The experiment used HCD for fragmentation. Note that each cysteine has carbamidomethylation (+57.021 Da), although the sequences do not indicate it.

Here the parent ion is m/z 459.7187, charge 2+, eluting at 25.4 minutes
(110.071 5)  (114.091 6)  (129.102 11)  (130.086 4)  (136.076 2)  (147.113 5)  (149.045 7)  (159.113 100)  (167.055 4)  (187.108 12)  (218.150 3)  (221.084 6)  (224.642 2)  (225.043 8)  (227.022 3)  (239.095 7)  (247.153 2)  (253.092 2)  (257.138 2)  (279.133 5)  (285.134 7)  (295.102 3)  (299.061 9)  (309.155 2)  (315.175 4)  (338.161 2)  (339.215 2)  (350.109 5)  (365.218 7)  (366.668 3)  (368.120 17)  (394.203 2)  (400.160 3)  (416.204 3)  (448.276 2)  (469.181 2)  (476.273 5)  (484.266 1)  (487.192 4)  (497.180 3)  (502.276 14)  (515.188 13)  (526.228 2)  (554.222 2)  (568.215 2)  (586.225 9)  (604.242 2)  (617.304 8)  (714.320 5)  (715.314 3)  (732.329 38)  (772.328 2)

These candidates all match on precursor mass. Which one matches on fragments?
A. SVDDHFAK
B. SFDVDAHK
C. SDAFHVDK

Answer: A, SVDDHFAK.

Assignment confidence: confident
Assigned peaks: H immonium at 110.071; y1-18 at 129.102; y1-17 at 130.086; y1 at 147.113; a2 at 159.113; b2 at 187.108; y2 at 218.150; int. DH at 253.092; int. HF-28 at 257.138; int. HF at 285.134; y5^2+ at 309.155; y3 at 365.218; y6^2+ at 366.668; int. DDH at 368.120; int. DHF at 400.160; y7^2+ at 416.204; y4-18 at 484.266; y4 at 502.276; int. DDHF at 515.188; a5 at 526.228; b5 at 554.222; y5 at 617.304; y6-18 at 714.320; y6 at 732.329; b7 at 772.328